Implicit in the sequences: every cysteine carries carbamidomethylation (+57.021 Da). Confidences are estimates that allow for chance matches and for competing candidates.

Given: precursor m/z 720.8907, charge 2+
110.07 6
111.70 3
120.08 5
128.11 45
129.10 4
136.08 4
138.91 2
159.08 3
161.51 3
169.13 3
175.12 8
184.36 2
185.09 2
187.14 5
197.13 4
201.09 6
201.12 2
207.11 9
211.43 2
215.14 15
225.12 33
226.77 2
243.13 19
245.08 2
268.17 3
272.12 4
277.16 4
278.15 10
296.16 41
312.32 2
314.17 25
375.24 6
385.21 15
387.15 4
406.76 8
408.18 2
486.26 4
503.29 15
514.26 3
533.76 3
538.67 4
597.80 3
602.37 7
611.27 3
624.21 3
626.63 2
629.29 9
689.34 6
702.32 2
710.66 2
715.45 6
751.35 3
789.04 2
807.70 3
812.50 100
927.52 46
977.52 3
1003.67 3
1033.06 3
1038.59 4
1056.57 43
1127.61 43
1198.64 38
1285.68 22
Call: (+42.01)-LSAAEDPLVQSLR - 99%
Mods: acetylation on the N-terminus; Precursor mass error: +3.4 ppm; Bond coverage: 11 of 12; Source protein: Lanosterol synthase (LSS, P48449); Location: 248-260; Species: Homo sapiens; Observed mass: 1439.767 Da; Order not fixed by the main ion series: S11-L12
Annotated peaks: 128.11 a1 | 159.08 int SA | 175.12 y1 | 201.09 int AE | 201.12 int SL | 215.14 a2 | 225.12 b2-H2O | 243.13 b2 | 245.08 int ED | 272.12 int AAE | 296.16 b3-H2O | 314.17 b3 | 375.24 y3 | 385.21 b4 | 387.15 int AAED | 406.76 y7^2 | 486.26 y4-NH3 | 503.29 y4 | 514.26 b5 | 602.37 y5 | 611.27 b6-H2O | 629.29 b6 | 715.45 y6 | 812.50 y7 | 927.52 y8 | 1056.57 y9 | 1127.61 y10 | 1198.64 y11 | 1285.68 y12

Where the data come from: Organism(s): Homo sapiens. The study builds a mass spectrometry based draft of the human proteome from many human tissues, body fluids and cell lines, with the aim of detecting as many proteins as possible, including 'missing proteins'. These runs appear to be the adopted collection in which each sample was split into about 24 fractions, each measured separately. Digestion: trypsin. Precursor fragmentation: HCD.